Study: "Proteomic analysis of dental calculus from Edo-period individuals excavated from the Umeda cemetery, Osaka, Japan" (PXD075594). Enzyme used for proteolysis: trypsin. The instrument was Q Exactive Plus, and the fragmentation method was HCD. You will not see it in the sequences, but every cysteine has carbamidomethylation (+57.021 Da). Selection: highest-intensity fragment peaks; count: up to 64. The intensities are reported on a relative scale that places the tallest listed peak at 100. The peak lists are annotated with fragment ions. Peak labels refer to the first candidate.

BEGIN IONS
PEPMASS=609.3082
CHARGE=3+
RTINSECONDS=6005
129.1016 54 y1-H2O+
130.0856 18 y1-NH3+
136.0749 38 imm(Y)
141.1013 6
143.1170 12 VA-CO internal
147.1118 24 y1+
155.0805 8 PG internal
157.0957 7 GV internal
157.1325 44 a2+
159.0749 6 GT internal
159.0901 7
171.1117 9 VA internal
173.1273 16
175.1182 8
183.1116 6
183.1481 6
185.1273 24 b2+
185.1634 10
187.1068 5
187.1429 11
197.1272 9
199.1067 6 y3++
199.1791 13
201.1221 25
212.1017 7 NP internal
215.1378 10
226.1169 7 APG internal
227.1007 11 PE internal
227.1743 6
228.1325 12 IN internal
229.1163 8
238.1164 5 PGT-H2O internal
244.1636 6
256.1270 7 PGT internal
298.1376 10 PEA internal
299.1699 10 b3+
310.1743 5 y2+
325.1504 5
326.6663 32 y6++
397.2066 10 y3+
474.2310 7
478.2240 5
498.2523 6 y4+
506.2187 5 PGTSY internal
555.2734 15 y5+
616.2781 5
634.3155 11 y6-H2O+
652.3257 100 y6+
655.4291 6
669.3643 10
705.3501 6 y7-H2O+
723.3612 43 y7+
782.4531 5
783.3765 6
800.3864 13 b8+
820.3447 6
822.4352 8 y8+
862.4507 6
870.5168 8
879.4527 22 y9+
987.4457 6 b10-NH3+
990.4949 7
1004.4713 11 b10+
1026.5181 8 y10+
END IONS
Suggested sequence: AINPEAGFFGVAPGTSYK, secure, 99%
Elemental formula: C85H124N20O25; Error: -1.0 ppm; Share of listed intensity explained: 73%; Bond coverage: 12 of 17; Order not fixed by the main ion series: A1-I2, P4-F8